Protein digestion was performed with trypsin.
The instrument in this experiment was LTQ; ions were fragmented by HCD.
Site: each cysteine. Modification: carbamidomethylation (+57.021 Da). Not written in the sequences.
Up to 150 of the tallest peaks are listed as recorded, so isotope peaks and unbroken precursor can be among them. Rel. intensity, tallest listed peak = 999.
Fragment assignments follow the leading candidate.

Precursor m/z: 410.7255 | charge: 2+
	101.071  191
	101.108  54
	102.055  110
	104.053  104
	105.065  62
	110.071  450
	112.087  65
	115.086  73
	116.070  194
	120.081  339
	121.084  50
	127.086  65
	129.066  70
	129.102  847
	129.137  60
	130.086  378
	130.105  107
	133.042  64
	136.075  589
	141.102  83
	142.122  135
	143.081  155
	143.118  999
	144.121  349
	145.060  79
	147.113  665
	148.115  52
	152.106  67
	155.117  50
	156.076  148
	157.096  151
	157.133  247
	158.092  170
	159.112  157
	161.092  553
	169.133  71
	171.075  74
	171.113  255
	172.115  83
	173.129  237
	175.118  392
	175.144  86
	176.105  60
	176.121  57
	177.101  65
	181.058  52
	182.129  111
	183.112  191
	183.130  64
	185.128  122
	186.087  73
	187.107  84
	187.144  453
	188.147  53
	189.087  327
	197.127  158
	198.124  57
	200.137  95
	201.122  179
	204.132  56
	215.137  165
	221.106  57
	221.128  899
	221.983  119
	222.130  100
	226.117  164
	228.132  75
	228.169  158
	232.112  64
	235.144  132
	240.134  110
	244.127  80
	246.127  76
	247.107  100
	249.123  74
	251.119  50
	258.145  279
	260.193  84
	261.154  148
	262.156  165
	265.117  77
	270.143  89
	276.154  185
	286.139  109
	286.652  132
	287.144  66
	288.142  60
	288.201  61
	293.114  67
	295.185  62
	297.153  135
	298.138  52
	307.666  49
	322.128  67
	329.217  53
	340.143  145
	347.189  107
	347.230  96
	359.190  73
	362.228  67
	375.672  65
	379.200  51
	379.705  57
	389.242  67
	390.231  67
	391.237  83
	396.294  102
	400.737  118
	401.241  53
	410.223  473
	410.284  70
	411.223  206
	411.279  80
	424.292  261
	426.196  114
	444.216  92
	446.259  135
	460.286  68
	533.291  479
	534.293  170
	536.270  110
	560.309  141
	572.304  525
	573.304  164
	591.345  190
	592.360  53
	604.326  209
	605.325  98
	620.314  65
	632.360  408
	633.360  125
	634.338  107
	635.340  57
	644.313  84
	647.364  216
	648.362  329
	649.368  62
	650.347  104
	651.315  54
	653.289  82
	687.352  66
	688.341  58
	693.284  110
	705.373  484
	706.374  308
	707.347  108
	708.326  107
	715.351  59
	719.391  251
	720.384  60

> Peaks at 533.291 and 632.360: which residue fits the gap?
Difference 99.069, in line with valine (V) (residue mass 99.068).

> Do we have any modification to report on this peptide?
No, none.

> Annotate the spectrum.
129.102	y1-H2O+
147.113	y1+
161.092	a2+
533.291	y5+
632.360	y6+
130.086	y1-NH3+
189.087	b2+
258.145	y2-H2O+
719.391	y7+
276.154	y2+
534.293	y5+ isotope
226.117	internal-VSG-H2O
446.259	y4+
633.360	y6+ isotope
102.055	immonium E
130.105	y1-H2O+ isotope
270.143	b3-H2O+
244.127	internal-VSG
171.075	b2-H2O+
389.242	y3+
101.108	immonium K
148.115	y1+ isotope

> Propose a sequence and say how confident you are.
TSVSGLEK
Assignment confidence: 0.99
Competing matches: none found

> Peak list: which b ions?
b2.

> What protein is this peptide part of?
COP9 signalosome complex subunit 1 (CSN1, P45432), residues 364 to 371.

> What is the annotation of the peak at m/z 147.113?
The peak at m/z 147.113 belongs to y1+, i.e. the last residue (K), charge 1+.